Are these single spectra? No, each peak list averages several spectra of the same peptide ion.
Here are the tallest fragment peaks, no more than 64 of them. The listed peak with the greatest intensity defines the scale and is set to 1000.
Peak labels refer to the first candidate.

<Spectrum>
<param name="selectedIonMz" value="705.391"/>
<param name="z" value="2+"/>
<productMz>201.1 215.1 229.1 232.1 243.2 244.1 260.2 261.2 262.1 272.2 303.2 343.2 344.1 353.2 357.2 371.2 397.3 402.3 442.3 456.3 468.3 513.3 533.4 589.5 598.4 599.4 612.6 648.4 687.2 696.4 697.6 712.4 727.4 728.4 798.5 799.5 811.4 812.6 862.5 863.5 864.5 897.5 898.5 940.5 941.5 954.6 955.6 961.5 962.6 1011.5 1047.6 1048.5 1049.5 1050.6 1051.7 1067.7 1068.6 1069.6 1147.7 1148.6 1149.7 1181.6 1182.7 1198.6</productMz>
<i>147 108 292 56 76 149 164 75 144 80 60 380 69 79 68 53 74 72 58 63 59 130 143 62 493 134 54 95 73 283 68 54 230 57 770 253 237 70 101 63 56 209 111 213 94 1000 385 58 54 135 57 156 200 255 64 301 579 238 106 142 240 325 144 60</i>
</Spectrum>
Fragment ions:
  215.1 b2
  303.2 y2
  343.2 b3
  402.3 y3
  456.3 b4
  513.3 b5
  589.5 y11-H2O^2
  598.4 y5
  599.4 y5+i
  696.4 precursor-H2O^2
  727.4 y6
  728.4 y6+i
  798.5 y7
  799.5 y7+i
  897.5 y8
  898.5 y8+i
  954.6 y9
  955.6 y9+i
  1050.6 y10-NH3
  1051.7 y10-NH3+i
  1067.7 y10
Possible sequences:
1. VN(deam)QLGVAEPVVQR (0.99)
Elemental formula: C61H104N18O20
Calculated monoisotopic mass: 1408.7674 Da
Share of listed intensity explained: 50%
Bond coverage: 9 of 12
Taxon: Escherichia coli
Order taken from the database: V1-N2, P9-V10, Q12-R13

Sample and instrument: Taxon: Escherichia coli. Fragmented by HCD. Expect fragment mass errors of up to 0.5 m/z.